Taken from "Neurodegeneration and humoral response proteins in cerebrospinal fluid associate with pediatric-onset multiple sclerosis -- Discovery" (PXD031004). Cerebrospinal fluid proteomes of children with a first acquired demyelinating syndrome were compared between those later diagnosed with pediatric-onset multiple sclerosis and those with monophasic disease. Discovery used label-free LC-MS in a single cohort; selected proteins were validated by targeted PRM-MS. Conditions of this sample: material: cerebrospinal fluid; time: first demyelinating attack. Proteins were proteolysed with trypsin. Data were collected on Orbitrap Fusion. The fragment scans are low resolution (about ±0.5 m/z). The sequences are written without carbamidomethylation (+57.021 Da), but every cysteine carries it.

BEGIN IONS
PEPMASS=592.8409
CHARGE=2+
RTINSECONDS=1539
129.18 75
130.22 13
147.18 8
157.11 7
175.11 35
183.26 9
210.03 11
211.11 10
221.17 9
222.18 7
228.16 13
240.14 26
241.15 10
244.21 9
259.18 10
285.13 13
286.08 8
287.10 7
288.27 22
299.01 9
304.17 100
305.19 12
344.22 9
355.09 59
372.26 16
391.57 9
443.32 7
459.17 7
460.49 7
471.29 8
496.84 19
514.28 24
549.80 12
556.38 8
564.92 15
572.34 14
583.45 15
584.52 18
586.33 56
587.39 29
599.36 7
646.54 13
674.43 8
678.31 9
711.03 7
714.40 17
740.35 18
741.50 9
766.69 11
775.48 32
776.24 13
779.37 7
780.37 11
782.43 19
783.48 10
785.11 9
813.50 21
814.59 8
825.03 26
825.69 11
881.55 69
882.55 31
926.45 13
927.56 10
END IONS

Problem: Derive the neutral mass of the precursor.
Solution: Neutral mass: 1183.667 Da; formula: (m/z − 1.00728) × 2.

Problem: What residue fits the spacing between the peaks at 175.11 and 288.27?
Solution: Observed difference: 113.16. Matching residue: leucine or isoleucine (L/I). Residue mass: 113.08.

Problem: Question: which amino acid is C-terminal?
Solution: R (arginine).

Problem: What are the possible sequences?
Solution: SGGGLVKPGGSLR
How sure: very high

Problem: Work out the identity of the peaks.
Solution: y1-18 at 157.11, y1 at 175.11, b4 at 259.18, y2 at 288.27, a5 at 344.22, b5 at 372.26, a6 at 443.32, b6 at 471.29, y6 at 586.33, y6 isotope at 587.39, b7 at 599.36, b8-18 at 678.31, y7 at 714.40, a10 at 782.43, y8 at 813.50, y8 isotope at 814.59, y9 at 926.45

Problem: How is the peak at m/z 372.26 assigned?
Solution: m/z 372.26 = b5; the first 5 residues (SGGGL), charge 1+.

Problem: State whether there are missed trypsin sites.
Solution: No missed sites.

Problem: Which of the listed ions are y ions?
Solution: y1, y2, y6, y7, y8 and y9.

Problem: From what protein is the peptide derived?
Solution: Immunoglobulin heavy variable 3-11 (IGHV3-11, P01762), residues 26 to 38; it is shared, with other genes numbering 2.